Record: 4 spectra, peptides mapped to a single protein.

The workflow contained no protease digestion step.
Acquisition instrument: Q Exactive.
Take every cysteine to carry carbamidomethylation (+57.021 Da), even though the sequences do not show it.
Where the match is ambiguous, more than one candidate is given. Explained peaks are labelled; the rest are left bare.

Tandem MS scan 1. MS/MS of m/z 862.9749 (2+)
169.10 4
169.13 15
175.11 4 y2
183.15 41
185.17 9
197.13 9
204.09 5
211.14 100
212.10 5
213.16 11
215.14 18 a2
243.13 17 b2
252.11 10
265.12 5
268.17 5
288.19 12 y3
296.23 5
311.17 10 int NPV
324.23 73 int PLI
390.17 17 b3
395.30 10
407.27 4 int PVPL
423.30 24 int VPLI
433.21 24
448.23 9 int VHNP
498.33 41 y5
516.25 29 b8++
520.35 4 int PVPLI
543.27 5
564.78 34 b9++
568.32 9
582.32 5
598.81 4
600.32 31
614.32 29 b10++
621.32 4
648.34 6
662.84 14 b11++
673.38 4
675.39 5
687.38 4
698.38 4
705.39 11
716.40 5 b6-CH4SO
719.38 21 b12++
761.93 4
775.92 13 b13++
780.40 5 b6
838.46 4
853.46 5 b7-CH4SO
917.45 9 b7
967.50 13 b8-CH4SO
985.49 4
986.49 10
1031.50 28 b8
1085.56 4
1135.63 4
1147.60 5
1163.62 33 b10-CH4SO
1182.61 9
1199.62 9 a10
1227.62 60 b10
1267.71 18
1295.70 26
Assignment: LEM[Oxidation]YKVHNPVPLIVG
Confidence in the match: 99%

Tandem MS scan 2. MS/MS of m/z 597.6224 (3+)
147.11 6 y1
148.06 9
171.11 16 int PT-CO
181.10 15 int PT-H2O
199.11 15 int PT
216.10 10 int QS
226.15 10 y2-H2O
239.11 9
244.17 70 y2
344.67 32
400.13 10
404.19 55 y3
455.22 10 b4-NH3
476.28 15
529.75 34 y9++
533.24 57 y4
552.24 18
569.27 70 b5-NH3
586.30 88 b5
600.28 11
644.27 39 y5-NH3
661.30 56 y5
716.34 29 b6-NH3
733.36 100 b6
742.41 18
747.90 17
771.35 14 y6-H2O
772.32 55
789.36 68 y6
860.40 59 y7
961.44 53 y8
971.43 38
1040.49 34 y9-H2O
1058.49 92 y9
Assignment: KQSQNFPTAQQECPK
Confidence in the match: 99%

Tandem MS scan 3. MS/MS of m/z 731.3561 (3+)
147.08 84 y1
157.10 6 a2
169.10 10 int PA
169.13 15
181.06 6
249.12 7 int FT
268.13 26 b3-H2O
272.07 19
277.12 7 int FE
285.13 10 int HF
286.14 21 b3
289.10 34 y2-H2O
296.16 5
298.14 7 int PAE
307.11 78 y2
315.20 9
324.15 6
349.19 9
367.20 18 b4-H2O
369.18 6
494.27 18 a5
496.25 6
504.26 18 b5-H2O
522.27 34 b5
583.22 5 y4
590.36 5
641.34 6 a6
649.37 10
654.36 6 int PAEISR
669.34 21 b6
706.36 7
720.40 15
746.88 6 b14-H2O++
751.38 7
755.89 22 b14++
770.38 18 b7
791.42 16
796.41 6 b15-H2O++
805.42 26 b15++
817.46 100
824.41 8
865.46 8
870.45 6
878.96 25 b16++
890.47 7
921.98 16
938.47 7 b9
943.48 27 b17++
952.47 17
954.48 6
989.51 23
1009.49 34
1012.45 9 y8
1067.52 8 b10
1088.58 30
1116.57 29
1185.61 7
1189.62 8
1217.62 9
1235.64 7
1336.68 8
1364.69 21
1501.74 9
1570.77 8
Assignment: SPTVHFTPAEISRSVFECQ
Confidence in the match: 99%

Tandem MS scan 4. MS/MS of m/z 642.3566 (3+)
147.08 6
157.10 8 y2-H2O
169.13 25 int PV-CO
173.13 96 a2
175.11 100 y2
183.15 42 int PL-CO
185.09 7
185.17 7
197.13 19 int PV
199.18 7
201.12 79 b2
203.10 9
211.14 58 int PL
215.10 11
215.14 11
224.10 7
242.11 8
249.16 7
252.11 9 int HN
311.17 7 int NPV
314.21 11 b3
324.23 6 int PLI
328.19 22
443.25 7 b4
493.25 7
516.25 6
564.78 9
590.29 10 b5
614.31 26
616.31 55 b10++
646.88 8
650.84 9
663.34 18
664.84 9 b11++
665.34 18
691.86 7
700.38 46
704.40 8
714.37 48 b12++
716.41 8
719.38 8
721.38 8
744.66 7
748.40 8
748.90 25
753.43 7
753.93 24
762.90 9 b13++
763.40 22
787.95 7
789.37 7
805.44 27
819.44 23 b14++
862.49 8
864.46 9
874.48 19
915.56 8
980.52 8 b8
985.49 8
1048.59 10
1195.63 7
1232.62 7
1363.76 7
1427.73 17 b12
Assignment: TVLEM[Oxidation]YKVHNPVPLIVG
Confidence in the match: 99%

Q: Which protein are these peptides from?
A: Integrin alpha-X (Itgax, Q9QXH4, Mus musculus).

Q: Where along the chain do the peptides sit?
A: KQSQNFPTAQQECPK (134-148), SPTVHFTPAEISRSVFECQ (623-641), TVLEMYKVHNPVPLIVG (1104-1120), LEMYKVHNPVPLIVG (1106-1120).

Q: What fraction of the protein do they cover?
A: They cover 51 of 1169 residues (4%).